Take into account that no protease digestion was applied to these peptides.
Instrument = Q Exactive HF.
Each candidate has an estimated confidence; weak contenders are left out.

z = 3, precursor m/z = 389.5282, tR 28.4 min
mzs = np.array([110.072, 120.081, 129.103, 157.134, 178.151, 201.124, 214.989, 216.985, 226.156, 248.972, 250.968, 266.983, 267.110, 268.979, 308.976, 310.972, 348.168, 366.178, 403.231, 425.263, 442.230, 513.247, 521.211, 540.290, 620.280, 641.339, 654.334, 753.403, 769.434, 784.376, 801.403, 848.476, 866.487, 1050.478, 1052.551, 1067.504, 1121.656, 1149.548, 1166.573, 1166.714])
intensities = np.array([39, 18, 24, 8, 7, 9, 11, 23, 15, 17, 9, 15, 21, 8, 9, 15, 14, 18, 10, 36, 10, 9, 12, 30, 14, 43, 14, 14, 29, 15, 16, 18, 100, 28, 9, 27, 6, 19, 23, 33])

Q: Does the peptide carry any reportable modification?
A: No reportable modification.

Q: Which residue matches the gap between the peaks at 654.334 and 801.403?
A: Here the gap is 147.069, a match for phenylalanine (F) with its residue mass of 147.068.

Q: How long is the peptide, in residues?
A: Residues: 9.

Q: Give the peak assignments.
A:
403.23	y3 +REV
540.29	y4 +H
654.33	y5 +N
801.40	y6 +F
267.11	b2 +HE
366.18	b3 +V
513.25	b4 +F
784.38	y6-NH3
442.23	y7-NH3++
348.17	b3-H2O
1166.57	precursor
110.07	immonium H
120.08	immonium F

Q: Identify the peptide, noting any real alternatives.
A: HEVFNHREV
Confidence: 99%
Also possible: n/a

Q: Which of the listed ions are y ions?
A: y3, y4, y5 and y6.

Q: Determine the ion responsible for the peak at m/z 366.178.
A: The ion observed at m/z 366.178 is b3. It represents the first 3 residues (HEV), charge 1+.

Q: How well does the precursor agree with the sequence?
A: The m/z should be 389.5282 in theory, so the error is -0.1 ppm.